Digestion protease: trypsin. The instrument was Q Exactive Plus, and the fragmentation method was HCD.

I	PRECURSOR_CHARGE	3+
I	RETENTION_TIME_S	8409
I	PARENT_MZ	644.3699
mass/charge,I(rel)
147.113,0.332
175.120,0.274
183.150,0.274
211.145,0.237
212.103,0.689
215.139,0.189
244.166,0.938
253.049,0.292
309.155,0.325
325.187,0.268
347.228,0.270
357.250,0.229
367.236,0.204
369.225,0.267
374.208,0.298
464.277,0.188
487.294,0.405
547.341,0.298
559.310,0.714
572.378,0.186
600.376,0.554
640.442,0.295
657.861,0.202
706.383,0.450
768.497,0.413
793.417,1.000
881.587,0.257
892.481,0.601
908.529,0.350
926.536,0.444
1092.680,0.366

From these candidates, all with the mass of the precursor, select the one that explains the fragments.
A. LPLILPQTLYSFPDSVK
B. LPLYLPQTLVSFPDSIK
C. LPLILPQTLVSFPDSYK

B, that is, LPLYLPQTLVSFPDSIK.

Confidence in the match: very strong, 99%
Identified fragments:
* 147.113 = y1+
* 183.150 = a2+
* 211.145 = b2+
* 215.139 = int(TL)
* 347.228 = y3+
* 374.208 = int(PLY)
* 487.294 = b4+
* 559.310 = y5+
* 572.378 = a5+
* 600.376 = b5+
* 657.861 = y12-NH3++
* 706.383 = y6+
* 793.417 = y7+
* 892.481 = y8+
* 908.529 = b8-H2O+
* 926.536 = b8+
Probable second peptide in the scan: VTIAQGGVLPNIQAVLLPK (3+), giving y2+ 244.166, y3+ 357.250, y6+ 640.442, y7+ 768.497, y8+ 881.587, y10+ 1092.680